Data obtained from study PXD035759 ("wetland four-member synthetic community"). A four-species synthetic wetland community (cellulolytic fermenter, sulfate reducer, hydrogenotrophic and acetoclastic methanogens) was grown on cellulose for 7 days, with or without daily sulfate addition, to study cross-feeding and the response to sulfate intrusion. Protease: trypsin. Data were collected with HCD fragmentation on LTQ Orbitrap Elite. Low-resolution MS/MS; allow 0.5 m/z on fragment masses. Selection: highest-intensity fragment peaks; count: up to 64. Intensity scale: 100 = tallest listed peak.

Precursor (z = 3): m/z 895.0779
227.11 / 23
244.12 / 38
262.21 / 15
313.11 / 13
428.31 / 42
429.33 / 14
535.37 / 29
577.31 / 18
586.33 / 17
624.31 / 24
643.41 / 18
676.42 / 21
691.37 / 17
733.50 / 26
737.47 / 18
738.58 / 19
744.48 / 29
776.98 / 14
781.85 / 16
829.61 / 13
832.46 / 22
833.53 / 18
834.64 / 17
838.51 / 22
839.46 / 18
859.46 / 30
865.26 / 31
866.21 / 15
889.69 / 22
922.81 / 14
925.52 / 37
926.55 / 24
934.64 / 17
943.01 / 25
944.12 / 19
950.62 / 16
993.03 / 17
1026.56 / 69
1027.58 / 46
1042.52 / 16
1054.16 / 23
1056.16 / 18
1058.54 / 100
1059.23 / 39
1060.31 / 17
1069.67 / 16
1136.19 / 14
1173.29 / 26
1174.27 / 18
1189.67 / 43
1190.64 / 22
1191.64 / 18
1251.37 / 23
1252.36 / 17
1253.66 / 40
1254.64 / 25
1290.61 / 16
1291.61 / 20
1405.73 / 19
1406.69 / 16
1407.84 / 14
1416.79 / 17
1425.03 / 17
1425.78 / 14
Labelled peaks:
y2 262.21
b6 586.33
y5 624.31
b7 733.50
y6 737.47
y13 2+ 776.98
b15 2+ 829.61
b8 832.46
y7 838.51
y8 925.52
y9 1026.56
y9 M+1 1027.58
b10-H2O 1042.52
y10 1189.67
y10 M+1 1190.64
y11 1290.61
y12 1405.73
y12 M+1 1406.69
Top candidate: GVKDDAFVNNAM(+15.99)DTYTSTLNFTDK
Confidence: 0.99
Modifications: oxidation on M12
Molecular formula: C115H175N29O43S
Theoretical neutral mass: 2682.2119 Da
Mass error: -0.0 ppm
Intensity explained: 30%
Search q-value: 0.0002
Protein's organism: Ruminiclostridium cellulolyticum
Observed mass: 2682.212 Da
Order taken from the database: G1-A6, N9-A11, N20-T22, D23-K24